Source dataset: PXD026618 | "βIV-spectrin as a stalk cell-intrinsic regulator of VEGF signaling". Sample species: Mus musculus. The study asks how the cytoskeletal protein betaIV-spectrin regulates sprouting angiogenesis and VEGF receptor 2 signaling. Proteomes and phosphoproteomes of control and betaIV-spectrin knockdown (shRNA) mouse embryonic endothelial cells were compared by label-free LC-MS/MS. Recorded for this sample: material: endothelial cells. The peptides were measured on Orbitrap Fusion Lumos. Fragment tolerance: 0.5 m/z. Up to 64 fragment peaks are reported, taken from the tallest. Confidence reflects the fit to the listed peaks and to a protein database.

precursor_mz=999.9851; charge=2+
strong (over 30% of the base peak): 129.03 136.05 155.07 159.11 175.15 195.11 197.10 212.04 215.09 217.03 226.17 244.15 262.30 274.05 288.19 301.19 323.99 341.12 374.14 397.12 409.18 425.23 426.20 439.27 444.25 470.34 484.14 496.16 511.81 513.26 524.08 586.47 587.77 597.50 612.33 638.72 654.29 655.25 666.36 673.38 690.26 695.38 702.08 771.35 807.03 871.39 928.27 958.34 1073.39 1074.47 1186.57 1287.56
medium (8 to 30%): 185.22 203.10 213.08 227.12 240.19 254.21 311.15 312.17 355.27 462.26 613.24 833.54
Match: [-17.0265]-QISLASETLDSSGDVSPGPR (high, 99%)
Chemical formula: C83H135N23O34
Precursor error: +0.7 ppm
Explained intensity: 30%
Cleavages seen: 11 of 19
Protein: Rho guanine nucleotide exchange factor 40 (Arhgef40, Q3UPH7)
Precursor neutral mass: 1997.956 Da
Residues the ladder does not order: Q1-L4, S6-E7, S12-D14, P17-P19
Ions assigned: 175.15 y1, 197.10 a2, 254.21 y2-18, 311.15 y3-18, 425.23 b4, 426.20 y4, 496.16 b5, 513.26 y5, 612.33 y6, 871.39 y9, 958.34 y10, 1073.39 y11, 1074.47 y11 13C, 1186.57 y12, 1287.56 y13